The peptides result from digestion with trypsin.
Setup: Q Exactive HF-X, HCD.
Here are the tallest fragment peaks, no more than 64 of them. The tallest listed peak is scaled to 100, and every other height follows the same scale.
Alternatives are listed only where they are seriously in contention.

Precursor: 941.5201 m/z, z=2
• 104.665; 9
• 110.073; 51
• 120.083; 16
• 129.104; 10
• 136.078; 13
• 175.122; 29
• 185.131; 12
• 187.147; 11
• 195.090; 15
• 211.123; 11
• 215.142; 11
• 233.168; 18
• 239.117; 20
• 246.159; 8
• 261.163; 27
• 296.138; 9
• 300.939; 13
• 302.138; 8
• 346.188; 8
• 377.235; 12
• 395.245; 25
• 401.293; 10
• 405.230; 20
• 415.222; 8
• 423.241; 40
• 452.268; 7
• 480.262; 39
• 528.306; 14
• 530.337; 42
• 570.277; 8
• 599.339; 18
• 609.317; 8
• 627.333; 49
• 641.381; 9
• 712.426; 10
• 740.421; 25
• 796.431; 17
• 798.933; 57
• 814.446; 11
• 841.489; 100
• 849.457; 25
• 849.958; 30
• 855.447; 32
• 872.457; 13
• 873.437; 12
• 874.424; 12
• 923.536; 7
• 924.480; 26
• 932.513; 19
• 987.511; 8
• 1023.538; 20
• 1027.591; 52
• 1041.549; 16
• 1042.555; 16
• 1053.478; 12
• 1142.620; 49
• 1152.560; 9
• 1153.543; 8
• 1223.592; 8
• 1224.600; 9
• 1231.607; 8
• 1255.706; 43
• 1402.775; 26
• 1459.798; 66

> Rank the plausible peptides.
ALTHGFLDSVPVDEILR
P(correct): 0.99

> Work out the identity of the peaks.
  110.073 imm(H)
  120.083 imm(F)
  175.122 y1
  185.131 b2
  187.147 int LT-CO
  195.090 int HG
  211.123 int TH-CO
  215.142 int LT
  233.168 int FL-CO
  239.117 int TH
  261.163 int FL
  296.138 int THG
  302.138 int DSV
  395.245 a4
  401.293 y3
  405.230 b4-H2O
  415.222 int LDSV
  423.241 b4
  452.268 a5
  480.262 b5
  530.337 y4
  599.339 a6
  609.317 b6-H2O
  627.333 b6
  712.426 a7
  740.421 b7
  798.933 y14 2+
  841.489 y7
  849.457 y15 2+
  849.958 y15 2+ isotope
  855.447 b8
  923.536 y8-NH3
  932.513 p-H2O 2+
  1023.538 b10-H2O
  1027.591 y9
  1041.549 b10
  1042.555 b10 isotope
  1142.620 y10
  1255.706 y11
  1402.775 y12
  1459.798 y13